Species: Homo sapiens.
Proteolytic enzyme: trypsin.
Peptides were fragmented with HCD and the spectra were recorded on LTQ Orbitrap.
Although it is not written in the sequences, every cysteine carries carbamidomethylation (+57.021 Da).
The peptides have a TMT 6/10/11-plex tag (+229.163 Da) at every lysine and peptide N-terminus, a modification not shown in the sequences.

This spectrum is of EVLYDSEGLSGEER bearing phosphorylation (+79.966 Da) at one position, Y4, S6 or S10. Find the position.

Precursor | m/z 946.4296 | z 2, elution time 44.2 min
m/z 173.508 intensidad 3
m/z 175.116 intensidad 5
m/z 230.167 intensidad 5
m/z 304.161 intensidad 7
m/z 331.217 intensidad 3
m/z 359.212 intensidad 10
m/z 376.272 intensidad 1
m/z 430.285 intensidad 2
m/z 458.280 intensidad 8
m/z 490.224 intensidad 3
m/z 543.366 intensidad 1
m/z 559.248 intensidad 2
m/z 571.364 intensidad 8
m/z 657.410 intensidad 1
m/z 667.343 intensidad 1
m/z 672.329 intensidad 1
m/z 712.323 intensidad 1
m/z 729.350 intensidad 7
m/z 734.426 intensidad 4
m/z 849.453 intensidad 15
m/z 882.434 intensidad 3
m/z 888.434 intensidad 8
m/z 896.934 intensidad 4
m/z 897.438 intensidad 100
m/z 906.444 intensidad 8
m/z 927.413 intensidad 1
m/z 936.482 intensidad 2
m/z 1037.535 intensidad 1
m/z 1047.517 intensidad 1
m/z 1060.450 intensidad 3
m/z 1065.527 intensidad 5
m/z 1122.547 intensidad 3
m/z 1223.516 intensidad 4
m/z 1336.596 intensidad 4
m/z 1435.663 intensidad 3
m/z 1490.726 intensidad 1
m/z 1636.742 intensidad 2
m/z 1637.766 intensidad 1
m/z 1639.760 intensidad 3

b6 at 936.482, b7 at 1065.527 and b8 at 1122.547: consistent with S10, not with S6. b4 at 734.426, b5 at 849.453 and b7 at 1065.527: consistent with S10, not with Y4. EVLYDSEGLS[Phospho]GEER, modified at S10.

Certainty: 99%
Peaks accounted for: 175.116 y1, 304.161 y2, 490.224 y4, 359.212 b1, 458.280 b2, 571.364 b3, 734.426 b4, 849.453 b5, 936.482 b6, 1065.527 b7, 1122.547 b8, 559.248 y5-H3PO4, 672.329 y6-H3PO4, 729.350 y7-H3PO4, 1060.450 y10-H3PO4, 1223.516 y11-H3PO4, 1336.596 y12-H3PO4, 1435.663 y13-H3PO4, 1047.517 b7-H2O, 1490.726 b12-H3PO4, 331.217 a1, 430.285 a2, 543.366 a3, 1037.535 a7, 897.438 precursor-H3PO4^2+, 230.167 whole tag